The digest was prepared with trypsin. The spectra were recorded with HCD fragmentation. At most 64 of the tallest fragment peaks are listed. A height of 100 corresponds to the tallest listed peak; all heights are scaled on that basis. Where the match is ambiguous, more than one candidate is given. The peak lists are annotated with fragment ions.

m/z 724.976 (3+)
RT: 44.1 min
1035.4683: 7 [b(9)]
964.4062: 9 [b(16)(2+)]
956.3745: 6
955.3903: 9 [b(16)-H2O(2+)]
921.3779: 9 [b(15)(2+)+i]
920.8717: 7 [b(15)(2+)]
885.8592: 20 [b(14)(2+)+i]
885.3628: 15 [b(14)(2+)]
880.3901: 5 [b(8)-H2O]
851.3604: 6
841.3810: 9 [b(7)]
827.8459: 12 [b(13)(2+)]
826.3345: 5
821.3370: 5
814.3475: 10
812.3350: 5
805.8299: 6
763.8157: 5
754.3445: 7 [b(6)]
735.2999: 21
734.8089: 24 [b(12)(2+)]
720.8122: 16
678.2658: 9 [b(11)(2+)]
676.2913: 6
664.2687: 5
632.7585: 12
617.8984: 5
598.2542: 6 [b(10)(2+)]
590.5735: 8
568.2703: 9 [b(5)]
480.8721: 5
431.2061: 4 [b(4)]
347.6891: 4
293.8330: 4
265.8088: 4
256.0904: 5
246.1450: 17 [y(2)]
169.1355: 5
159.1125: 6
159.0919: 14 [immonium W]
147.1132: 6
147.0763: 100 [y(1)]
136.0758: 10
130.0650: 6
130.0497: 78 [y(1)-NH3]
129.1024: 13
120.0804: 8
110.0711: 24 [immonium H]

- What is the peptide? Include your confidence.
  - KAC(+57.02)AHWSGHC(+57.02)C(+57.02)LWDASVQ (0.99)

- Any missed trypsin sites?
  Number missed: 1, directly after K1.

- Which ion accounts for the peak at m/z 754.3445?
  The peak at m/z 754.3445 comes from b(6), that is, the first 6 residues (KACAHW), charge 1+.